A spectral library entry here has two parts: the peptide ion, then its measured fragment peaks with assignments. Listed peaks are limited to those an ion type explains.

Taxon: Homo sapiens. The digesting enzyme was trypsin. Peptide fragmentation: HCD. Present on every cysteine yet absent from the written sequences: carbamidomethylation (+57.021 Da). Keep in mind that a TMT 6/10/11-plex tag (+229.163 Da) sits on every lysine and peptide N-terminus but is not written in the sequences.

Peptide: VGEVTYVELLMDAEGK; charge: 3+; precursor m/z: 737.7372
136.076: 100.0 <imm. Y>; 229.119: 12.7 <internal EV>;
230.170: 76.9 <whole tag>; 247.074: 14.2 <internal MD>;
329.238: 8.5 <b1>; 376.276: 13.5 <y1>;
433.297: 64.4 <y2>; 515.302: 47.3 <b3>;
562.340: 21.9 <y3>; 614.371: 22.7 <b4>;
633.377: 21.8 <y4>; 697.407: 45.2 <b5-H2O>;
715.418: 68.6 <b5>; 748.405: 13.3 <y5>;
850.485: 13.1 <a6>; 860.474: 17.7 <b6-H2O>;
878.485: 44.0 <b6>; 977.544: 17.8 <b7>;
1106.589: 26.3 <b8>
Match probability: 99%

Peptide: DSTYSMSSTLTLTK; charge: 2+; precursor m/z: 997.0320
104.053: 8.2 <imm. M>; 136.076: 16.8 <imm. Y>;
230.170: 100.0 <whole tag>; 345.197: 33.3 <b1>;
376.276: 22.0 <y1>; 404.234: 15.7 <a2>;
432.229: 24.5 <b2>; 477.323: 22.4 <y2>;
505.281: 13.9 <a3>; 515.265: 6.3 <b3-H2O>;
533.277: 14.7 <b3>; 668.345: 8.5 <a4>;
696.343: 10.8 <b4>; 765.361: 10.7 <b5-H2O>;
783.372: 15.8 <b5>
Match probability: 99%